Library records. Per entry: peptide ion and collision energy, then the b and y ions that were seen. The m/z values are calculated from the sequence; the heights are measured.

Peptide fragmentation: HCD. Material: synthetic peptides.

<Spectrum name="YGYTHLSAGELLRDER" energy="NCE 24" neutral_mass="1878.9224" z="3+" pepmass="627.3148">
<productMz>175.119 221.092 304.162 384.155 401.233 485.203 494.265 529.783 540.243 573.299 629.841 698.371 735.346 748.894 788.891 830.426 853.413 858.937 1079.479</productMz>
<h>7.4 6.0 86.2 8.2 7.8 6.4 1.5 4.8 1.0 58.2 42.7 45.6 10.7 34.3 100.0 10.0 8.5 9.6 1.6</h>
<annotation>"y1" "b2" "y2" "b3" "y6²⁺" "b4" "y8²⁺" "y9²⁺" "b10²⁺" "y10²⁺" "y11²⁺" "y12²⁺" "b6" "y13²⁺" "b14²⁺" "y14²⁺" "b15²⁺" "y15²⁺" "b10"</annotation>
</Spectrum>

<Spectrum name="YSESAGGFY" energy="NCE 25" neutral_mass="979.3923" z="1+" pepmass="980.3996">
<productMz>182.081 251.103 329.150 380.145 386.171 443.193 467.177 514.230 538.214 595.236 601.262 652.257 730.304 799.326 817.336</productMz>
<h>8.5 24.6 44.2 27.3 14.0 29.9 34.6 57.2 53.4 34.6 62.6 70.8 29.7 100.0 14.7</h>
<annotation>"y1" "b2" "y2" "b3" "y3" "y4" "b4" "y5" "b5" "b6" "y6" "b7" "y7" "b8" "y8"</annotation>
</Spectrum>

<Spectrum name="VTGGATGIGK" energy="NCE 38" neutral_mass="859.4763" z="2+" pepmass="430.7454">
<productMz>147.113 201.123 204.134 258.145 317.218 374.240 381.211 386.203 475.287 660.367 761.415</productMz>
<h>100.0 13.9 34.6 31.3 17.4 16.4 8.7 10.5 11.3 11.2 13.8</h>
<annotation>"y1" "b2" "y2" "b3" "y3" "y4" "y9²⁺" "b5" "y5" "y8" "y9"</annotation>
</Spectrum>

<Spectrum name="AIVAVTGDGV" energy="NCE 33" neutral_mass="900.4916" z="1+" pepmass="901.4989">
<productMz>118.086 175.108 185.128 284.197 290.135 347.156 355.234 448.204 454.302 547.272 555.350 612.372 618.309 717.378 727.398 784.420</productMz>
<h>0.8 4.5 34.7 100.0 5.9 4.2 94.9 22.5 11.3 5.4 4.3 0.7 1.6 0.5 0.3 0.5</h>
<annotation>"y1" "y2" "b2" "b3" "y3" "y4" "b4" "y5" "b5" "y6" "b6" "b7" "y7" "y8" "b8" "b9"</annotation>
</Spectrum>

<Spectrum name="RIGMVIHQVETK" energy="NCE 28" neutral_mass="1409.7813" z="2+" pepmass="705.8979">
<productMz>147.113 248.160 377.203 404.237 468.266 476.271 517.800 582.321 604.330 632.845 670.407 741.389 807.466 935.524 1034.593 1163.635 1264.683</productMz>
<h>25.6 47.6 12.0 18.0 57.1 20.9 34.7 100.0 10.0 46.4 27.8 19.2 29.8 24.0 24.0 43.1 9.3</h>
<annotation>"y1" "y2" "y3" "b7²⁺" "b8²⁺" "y4" "b9²⁺" "b10²⁺" "y5" "b11²⁺" "b6" "y6" "b7" "b8" "b9" "b10" "b11"</annotation>
</Spectrum>

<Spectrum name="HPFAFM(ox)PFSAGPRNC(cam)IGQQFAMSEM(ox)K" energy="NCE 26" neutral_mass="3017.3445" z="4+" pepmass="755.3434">
<productMz>147.113 212.099 235.119 294.148 374.168 422.694 423.191 453.224 510.223 539.744 575.263 578.594 600.293 635.296 641.263 643.299 712.300 747.328 858.387 859.369 867.387 923.929 952.440 970.942 987.427 991.449 1014.458 1016.469 1080.499 1087.993 1136.519 1172.507</productMz>
<h>27.5 8.0 34.9 17.5 69.5 10.4 11.1 12.2 22.8 9.3 8.7 8.0 51.7 8.9 35.1 7.0 60.5 100.0 8.5 47.0 39.3 25.0 29.1 9.8 25.1 38.4 38.4 25.5 19.8 9.6 9.9 7.0</h>
<annotation>"y1" "y3²⁺" "b2" "y2" "b6²⁺" "b7²⁺" "y3" "b4" "y4" "b9²⁺" "b10²⁺" "b15³⁺" "b5" "b17³⁺" "y5" "y11²⁺" "y6" "b6" "y14²⁺" "y7" "b15²⁺" "b16²⁺" "b17²⁺" "y17²⁺" "y8" "b8" "y18²⁺" "b18²⁺" "b19²⁺" "y19²⁺" "y20²⁺" "y10"</annotation>
</Spectrum>

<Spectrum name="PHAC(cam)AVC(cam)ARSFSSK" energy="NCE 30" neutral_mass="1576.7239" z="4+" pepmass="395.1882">
<productMz>147.113 233.597 234.145 235.119 269.116 306.156 314.820 321.177 391.711 466.187 468.245 471.727 521.261 537.224 555.277 556.779 636.292 782.416 796.323 942.446</productMz>
<h>52.7 12.0 16.4 50.1 3.2 10.6 3.0 6.6 19.4 35.4 4.3 100.0 29.1 47.4 3.9 9.8 6.2 5.2 11.6 7.9</h>
<annotation>"y1" "b4²⁺" "y2" "b2" "b5²⁺" "b3" "y8³⁺" "y3" "y7²⁺" "b4" "y4" "y8²⁺" "y9²⁺" "b5" "y5" "y10²⁺" "b6" "y7" "b7" "y8"</annotation>
</Spectrum>

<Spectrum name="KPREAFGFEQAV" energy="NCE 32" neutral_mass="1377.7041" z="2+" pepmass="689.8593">
<productMz>118.086 189.123 226.155 317.182 393.716 467.251 531.772 582.336 595.801 631.320 729.404 786.426 933.494 1062.537 1190.595 1250.616</productMz>
<h>15.7 20.5 5.1 10.5 5.8 31.5 61.3 11.2 100.0 49.3 15.2 23.2 36.0 79.7 14.9 10.6</h>
<annotation>"y1" "y2" "b2" "y3" "b7²⁺" "b8²⁺" "b9²⁺" "b5" "b10²⁺" "b11²⁺" "b6" "b7" "b8" "b9" "b10" "y11"</annotation>
</Spectrum>

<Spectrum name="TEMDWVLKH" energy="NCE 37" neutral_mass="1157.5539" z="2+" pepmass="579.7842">
<productMz>156.077 231.098 284.172 341.705 362.138 397.256 477.165 496.324 663.244 682.404 797.430 928.471</productMz>
<h>100.0 29.9 10.9 0.9 1.0 7.4 2.4 4.7 0.9 4.8 4.6 4.0</h>
<annotation>"y1" "b2" "y2" "y5²⁺" "b3" "y3" "b4" "y4" "b5" "y5" "y6" "y7"</annotation>
</Spectrum>

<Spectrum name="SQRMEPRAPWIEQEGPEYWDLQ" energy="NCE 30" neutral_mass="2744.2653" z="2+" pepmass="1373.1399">
<productMz>147.076 216.098 260.160 372.199 503.239 561.267 632.282 741.370 805.399 869.920 885.436 898.431 950.425 956.473 1007.447 1011.479 1186.050 1239.605 1243.563</productMz>
<h>16.6 5.2 13.0 17.6 8.3 6.9 100.0 13.6 6.0 30.3 9.3 5.9 6.9 7.3 5.9 24.6 5.1 6.2 96.8</h>
<annotation>"y1" "b2" "y2" "b3" "b4" "y4" "b5" "b12²⁺" "b13²⁺" "b14²⁺" "b7" "b15²⁺" "y7" "b8" "y8" "b17²⁺" "b19²⁺" "b10" "b20²⁺"</annotation>
</Spectrum>

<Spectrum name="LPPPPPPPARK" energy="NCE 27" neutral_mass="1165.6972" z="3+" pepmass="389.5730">
<productMz>147.113 211.144 284.682 308.197 333.208 374.251 381.735 405.250 430.261 471.304 478.787 502.302 527.314 568.357 599.355 665.409 762.462 859.515</productMz>
<h>4.5 24.1 8.7 7.4 18.5 2.9 51.2 43.5 55.7 88.5 100.0 43.3 14.1 64.7 7.4 17.1 20.6 4.4</h>
<annotation>"y1" "b2" "y5²⁺" "b3" "y6²⁺" "y3" "y7²⁺" "b4" "y8²⁺" "y4" "y9²⁺" "b5" "y10²⁺" "y5" "b6" "y6" "y7" "y8"</annotation>
</Spectrum>

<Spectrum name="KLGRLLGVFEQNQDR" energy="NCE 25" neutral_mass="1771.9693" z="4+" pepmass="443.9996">
<productMz>175.119 209.606 266.627 290.146 330.657 341.242 369.753 371.897 418.204 419.287 452.598 492.821 495.284 532.247 557.343 621.372 660.306 678.393 681.477 837.567 984.635</productMz>
<h>7.3 2.0 3.6 18.8 3.1 1.1 5.2 1.3 29.1 100.0 1.0 72.8 1.3 41.2 57.5 15.2 6.8 3.0 1.2 3.6 1.1</h>
<annotation>"y1" "y3²⁺" "y4²⁺" "y2" "y5²⁺" "b6²⁺" "b7²⁺" "b10³⁺" "y3" "b8²⁺" "b12³⁺" "b9²⁺" "b13³⁺" "y4" "b10²⁺" "b11²⁺" "y5" "b12²⁺" "b6" "b8" "b9"</annotation>
</Spectrum>

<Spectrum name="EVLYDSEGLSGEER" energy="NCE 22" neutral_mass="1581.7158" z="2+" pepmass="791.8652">
<productMz>175.119 229.118 304.162 342.202 433.204 482.223 490.226 505.266 539.736 577.258 620.293 621.268 677.810 690.342 707.325 727.344 747.363 836.367 876.406 893.389 963.438 1006.473 1078.465 1093.505 1150.526 1241.528 1279.569 1354.612 1408.611</productMz>
<h>6.7 75.8 13.1 65.3 5.8 0.4 40.6 19.2 0.7 88.0 17.4 28.3 92.6 19.5 8.1 3.3 85.3 11.1 32.1 7.8 58.6 13.6 100.0 6.5 0.5 82.6 1.8 32.9 1.1</h>
<annotation>"y1" "b2" "y2" "b3" "y3" "y9²⁺" "y4" "b4" "y10²⁺" "y5" "b5" "y11²⁺" "y12²⁺" "y6" "b6" "y13²⁺" "y7" "b7" "y8" "b8" "y9" "b9" "y10" "b10" "b11" "y11" "b12" "y12" "b13"</annotation>
</Spectrum>

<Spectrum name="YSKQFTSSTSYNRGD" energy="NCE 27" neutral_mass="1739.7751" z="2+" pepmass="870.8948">
<productMz>251.103 379.198 461.210 507.256 624.274 654.325 711.306 745.847 755.372 775.865 789.363 804.376 812.353 842.404 899.385 929.436 986.417 1030.484 1087.465 1234.533 1362.592</productMz>
<h>4.1 28.2 7.0 51.2 12.7 33.6 22.4 100.0 15.9 16.5 37.9 7.7 20.2 6.5 28.0 6.5 49.2 4.4 86.3 90.2 56.6</h>
<annotation>"b2" "b3" "y4" "b4" "y5" "b5" "y6" "y13²⁺" "b6" "b13²⁺" "y14²⁺" "b14²⁺" "y7" "b7" "y8" "b8" "y9" "b9" "y10" "y11" "y12"</annotation>
</Spectrum>